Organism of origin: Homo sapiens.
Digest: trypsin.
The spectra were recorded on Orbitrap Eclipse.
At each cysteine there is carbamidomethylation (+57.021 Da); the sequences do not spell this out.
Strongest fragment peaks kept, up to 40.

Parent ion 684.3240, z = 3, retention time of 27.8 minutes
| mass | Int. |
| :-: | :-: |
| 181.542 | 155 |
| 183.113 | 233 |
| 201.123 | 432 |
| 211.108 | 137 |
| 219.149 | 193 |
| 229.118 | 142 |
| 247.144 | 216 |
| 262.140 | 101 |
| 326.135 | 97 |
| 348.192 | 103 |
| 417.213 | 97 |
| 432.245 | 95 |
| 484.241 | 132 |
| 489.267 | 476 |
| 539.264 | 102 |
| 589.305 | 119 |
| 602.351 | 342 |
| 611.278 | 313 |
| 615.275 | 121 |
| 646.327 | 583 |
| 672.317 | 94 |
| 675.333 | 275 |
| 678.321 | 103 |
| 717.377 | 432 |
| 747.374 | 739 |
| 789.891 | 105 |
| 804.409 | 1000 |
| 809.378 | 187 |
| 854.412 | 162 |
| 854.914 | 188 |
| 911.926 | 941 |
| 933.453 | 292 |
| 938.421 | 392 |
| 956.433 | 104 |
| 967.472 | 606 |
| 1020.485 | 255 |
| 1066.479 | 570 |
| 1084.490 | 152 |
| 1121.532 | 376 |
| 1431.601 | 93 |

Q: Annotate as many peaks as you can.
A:
mz,ion
201.12,a2
211.11,b2-18
229.12,b2
262.14,y2
326.14,b3-18
432.25,y4
484.24,y9^2
489.27,y5
539.26,y10-18^2
602.35,y6
611.28,b5-18
615.28,b10-18^2
678.32,prec-18^3
717.38,y7
789.89,y14^2
804.41,y8
809.38,b7-18
854.41,y15^2
854.91,y15^2 M+1
911.93,y16^2
938.42,b8-18
956.43,b8
967.47,y9
1066.48,b9-18
1084.49,b9
1431.60,b12-18

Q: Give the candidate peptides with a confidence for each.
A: EVDERPTEQYSDIGGLDK
Match confidence: 99%

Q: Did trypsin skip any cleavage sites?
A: No missed cleavages.

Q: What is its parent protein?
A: 26S proteasome regulatory subunit 6A (PSMC3, P17980), residues 176 to 193.

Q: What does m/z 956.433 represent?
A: m/z 956.433 represents b8, namely the first 8 residues (EVDERPTE), charge 1+.